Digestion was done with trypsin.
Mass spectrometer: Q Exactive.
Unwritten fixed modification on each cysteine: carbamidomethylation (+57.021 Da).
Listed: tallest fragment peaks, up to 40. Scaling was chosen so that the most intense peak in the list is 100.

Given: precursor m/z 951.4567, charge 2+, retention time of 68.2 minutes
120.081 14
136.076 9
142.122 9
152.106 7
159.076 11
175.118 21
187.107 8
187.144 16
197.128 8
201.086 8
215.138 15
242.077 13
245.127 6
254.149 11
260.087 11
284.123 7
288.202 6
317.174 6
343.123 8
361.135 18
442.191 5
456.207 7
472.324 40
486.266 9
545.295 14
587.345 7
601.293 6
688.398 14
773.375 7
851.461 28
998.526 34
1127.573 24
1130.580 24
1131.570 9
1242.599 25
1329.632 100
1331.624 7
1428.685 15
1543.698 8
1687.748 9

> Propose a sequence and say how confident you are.
- LTGSDVSDEFYTDALLR (0.99)

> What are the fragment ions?
120.081: F immonium, 136.076: Y immonium, 159.076: TG internal, 175.118: y1, 187.107: VS internal, 187.144: a2, 197.128: b2-18, 215.138: b2, 242.077: GSD-18 internal, 254.149: b3-18, 260.087: GSD internal, 288.202: y2, 361.135: TGSD internal, 456.207: b5-18, 472.324: y4, 587.345: y5, 688.398: y6, 851.461: y7, 998.526: y8, 1127.573: y9, 1242.599: y10, 1329.632: y11, 1428.685: y12, 1543.698: y13
Probable co-eluting peptide: AETEINLPFITADANGPK (2+), giving 201.086: b2, 486.266: y5, 601.293: y6, 773.375: y8, 1130.580: y11